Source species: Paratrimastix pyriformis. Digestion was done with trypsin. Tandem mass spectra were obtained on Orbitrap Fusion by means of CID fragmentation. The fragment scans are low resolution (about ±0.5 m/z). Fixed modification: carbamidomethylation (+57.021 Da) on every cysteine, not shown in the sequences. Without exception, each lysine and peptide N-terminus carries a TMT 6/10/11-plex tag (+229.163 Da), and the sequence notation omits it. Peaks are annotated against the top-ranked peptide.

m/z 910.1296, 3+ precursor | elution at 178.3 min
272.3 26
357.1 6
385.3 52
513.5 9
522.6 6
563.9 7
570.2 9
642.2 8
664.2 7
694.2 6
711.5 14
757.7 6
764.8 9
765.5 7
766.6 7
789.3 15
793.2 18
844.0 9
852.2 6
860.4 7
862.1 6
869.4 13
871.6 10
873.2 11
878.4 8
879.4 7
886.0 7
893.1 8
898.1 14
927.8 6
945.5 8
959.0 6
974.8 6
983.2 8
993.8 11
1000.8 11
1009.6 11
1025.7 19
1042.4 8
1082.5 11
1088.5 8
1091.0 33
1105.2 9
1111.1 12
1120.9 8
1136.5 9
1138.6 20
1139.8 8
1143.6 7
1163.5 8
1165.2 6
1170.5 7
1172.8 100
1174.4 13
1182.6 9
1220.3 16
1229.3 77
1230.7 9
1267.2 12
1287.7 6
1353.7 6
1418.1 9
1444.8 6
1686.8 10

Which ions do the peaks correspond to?
y2+ +PR 272.3
y3+ +L 385.3
y5+ +YY 711.5
y9+ 1143.6
b5+ 765.5
b7+ +FL 1025.7
b7++ 513.5
b8+ +L 1138.6
b8++ 570.2
b11++ +QDF 764.8
b13++ +GT 844.0
b17++ 1091.0
b18++ +Y 1172.8
b19++ +L 1229.3
y10-H2O+ 1182.6
y12-H2O+ 1444.8
b16-H2O++ 1000.8
b18-H2O++ 1163.5
b19-H2O++ 1220.3
y14-NH3+ or b13+ 1686.8
b8+ isotope 1139.8

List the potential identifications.
YTSLAFLLQDFGTDSEYYLPR (0.99)

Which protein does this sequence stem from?
Nucleoside phosphatase GDA1/CD39 (PAPYR_6333, A0ABQ8UFK8), residues 350 to 370.

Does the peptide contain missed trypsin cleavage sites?
Missed sites: 0.

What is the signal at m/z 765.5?
Assignment for m/z 765.5: b5+, i.e. the first 5 residues (YTSLA), charge 1+.

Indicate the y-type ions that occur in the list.
y2, y3, y5 and y9.